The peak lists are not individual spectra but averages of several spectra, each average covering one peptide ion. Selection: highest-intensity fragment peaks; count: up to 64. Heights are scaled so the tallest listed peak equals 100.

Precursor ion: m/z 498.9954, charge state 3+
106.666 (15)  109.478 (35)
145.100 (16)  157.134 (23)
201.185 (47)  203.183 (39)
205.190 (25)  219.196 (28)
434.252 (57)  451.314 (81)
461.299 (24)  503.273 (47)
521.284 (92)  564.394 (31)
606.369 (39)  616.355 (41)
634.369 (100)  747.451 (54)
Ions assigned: 451.314 -> y1 | 564.394 -> y2 | 434.252 -> b1 | 521.284 -> b2 | 634.369 -> b3 | 747.451 -> b4 | 503.273 -> b2-H2O | 616.355 -> b3-H2O | 606.369 -> a3
ID: [iTRAQ8plex]-ESLLLALK[iTRAQ8plex] (confident)
PTMs: an iTRAQ 8-plex tag on the N-terminus and an iTRAQ 8-plex tag on K8
Intensity explained: 68%
Bonds covered: 6 of 7
Source protein: Probable plastid-lipid-associated protein 13, chloroplastic (PAP13, Q8S9M1)

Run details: Taxon: Arabidopsis thaliana. The spectra were recorded with HCD fragmentation.